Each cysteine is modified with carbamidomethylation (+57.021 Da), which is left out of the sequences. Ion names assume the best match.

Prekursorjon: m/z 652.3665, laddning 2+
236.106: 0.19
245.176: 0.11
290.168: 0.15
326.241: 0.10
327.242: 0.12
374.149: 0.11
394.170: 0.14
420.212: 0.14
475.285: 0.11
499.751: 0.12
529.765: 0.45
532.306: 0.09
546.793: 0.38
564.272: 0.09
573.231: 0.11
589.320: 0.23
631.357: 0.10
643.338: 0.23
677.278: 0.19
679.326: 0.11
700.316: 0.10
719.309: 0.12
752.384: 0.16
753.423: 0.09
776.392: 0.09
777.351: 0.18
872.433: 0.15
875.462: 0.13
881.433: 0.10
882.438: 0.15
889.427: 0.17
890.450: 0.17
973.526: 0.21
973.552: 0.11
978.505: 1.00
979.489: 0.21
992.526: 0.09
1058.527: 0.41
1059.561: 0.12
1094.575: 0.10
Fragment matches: 326.241 = b3 | 475.285 = y4 | 532.306 = y5 | 589.320 = y6 | 752.384 = y7 | 881.433 = y8
What it could be:
  VLLPEYGGSQIK (prob. 99%)
Formula: C60H98N14O18 | Monoisotopic mass: 1302.7184 Da | Share of listed intensity explained: 11% | Backbone bonds with an ion: 6 of 11 | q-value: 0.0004 | From protein: Protein groES (CHLRE_03g178450v5, A8IDN1) | Order not shown by the fragments: V1-L3, S9-K12

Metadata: The material is from Chlamydomonas reinhardtii. Conditions of this sample: material: purified mitochondria; extract: immunoprecipitation eluate. The peptides result from digestion with trypsin. Acquisition was done on Q Exactive.